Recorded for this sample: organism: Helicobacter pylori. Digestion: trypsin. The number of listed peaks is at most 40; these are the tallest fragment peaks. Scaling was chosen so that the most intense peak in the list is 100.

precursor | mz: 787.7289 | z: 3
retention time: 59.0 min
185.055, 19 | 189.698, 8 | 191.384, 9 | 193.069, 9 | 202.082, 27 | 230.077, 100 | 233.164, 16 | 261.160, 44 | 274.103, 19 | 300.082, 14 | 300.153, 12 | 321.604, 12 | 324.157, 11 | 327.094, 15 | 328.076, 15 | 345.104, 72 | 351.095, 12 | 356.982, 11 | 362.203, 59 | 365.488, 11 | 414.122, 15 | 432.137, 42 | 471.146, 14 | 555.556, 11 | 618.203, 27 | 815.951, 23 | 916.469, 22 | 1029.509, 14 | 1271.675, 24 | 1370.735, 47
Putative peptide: (cam)-DGDSGEIFIVQARPETVQSQK (40%)
Neutral mass: 2360.165 Da
Peaks accounted for: 362.203 -> y3, 916.469 -> y8, 1271.675 -> y11, 1370.735 -> y12, 815.951 -> y14^2, 230.077 -> b2, 345.104 -> b3, 432.137 -> b4, 618.203 -> b6, 327.094 -> b3-H2O, 414.122 -> b4-H2O, 471.146 -> b5-H2O, 202.082 -> a2, 233.164 -> int(IF-CO), 261.160 -> int(IF), 274.103 -> int(SGE), 300.153 -> int(GEI)